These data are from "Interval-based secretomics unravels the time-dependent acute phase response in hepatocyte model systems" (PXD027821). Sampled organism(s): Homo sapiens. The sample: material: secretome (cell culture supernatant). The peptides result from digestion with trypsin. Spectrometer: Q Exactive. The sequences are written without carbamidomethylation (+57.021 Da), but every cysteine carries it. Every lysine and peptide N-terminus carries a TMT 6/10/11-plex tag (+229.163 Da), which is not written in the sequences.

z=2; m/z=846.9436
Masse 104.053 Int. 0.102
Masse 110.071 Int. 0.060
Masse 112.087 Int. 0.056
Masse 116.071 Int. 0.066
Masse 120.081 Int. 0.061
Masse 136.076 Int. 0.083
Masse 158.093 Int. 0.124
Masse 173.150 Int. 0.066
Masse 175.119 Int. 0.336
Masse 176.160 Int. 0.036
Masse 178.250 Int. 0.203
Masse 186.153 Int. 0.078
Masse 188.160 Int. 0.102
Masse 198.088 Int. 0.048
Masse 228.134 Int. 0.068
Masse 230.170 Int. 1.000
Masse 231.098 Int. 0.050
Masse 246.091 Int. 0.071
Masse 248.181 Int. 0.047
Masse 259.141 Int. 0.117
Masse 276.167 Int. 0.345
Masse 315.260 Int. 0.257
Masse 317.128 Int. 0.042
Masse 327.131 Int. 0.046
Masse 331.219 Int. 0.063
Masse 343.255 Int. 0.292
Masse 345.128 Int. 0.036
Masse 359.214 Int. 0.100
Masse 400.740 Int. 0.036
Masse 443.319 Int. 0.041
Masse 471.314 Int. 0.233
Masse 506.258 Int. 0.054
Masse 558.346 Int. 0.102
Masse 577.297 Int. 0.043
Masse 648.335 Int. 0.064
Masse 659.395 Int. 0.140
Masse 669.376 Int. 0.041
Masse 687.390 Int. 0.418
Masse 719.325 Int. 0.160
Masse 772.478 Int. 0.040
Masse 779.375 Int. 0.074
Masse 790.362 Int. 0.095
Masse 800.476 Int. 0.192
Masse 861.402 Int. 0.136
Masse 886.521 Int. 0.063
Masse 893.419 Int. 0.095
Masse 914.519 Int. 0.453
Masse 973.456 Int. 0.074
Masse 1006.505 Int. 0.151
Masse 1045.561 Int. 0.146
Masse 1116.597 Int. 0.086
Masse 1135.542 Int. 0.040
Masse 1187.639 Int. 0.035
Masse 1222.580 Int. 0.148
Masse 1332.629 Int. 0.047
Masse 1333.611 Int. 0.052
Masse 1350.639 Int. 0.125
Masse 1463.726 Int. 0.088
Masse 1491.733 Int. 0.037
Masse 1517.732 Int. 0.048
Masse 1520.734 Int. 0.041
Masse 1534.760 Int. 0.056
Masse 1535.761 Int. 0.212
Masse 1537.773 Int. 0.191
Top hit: LQSEINMAATETR
Reliability: 0.99
Precursor mass error: +0.7 ppm | Explained intensity: 72% | Backbone bonds with an ion: 11 of 12 | Protein's organism: Homo sapiens | Measured neutral mass: 1691.873 Da | Stretches of unproven order: T10-E11
Fragment ions: 230.170 = whole tag | 914.519 = b6 | 687.390 = b4 | 276.167 = y2 | 175.119 = y1 | 343.255 = b1 | 315.260 = a1 | 471.314 = b2 | 800.476 = b5 | 1006.505 = y9 | 1222.580 = y11 | 1045.561 = b7 | 659.395 = a4 | 1350.639 = y12 | 158.093 = y1-NH3 | 259.141 = y2-NH3 | 558.346 = b3 | 104.053 = Imm-M | 893.419 = y8 | 1116.597 = b8 | 779.375 = y7 | 246.091 = internal NM | 228.134 = internal IN | 648.335 = y6 | 886.521 = a6 | 112.087 = Imm-R-NH3 | 506.258 = y4 | 1333.611 = y12-NH3 | 231.098 = internal TE | 1332.629 = y12-H2O | 577.297 = y5 | 317.128 = internal NMA | 669.376 = b4-H2O | 443.319 = a2 | 1135.542 = y10 | 772.478 = a5 | 1187.639 = b9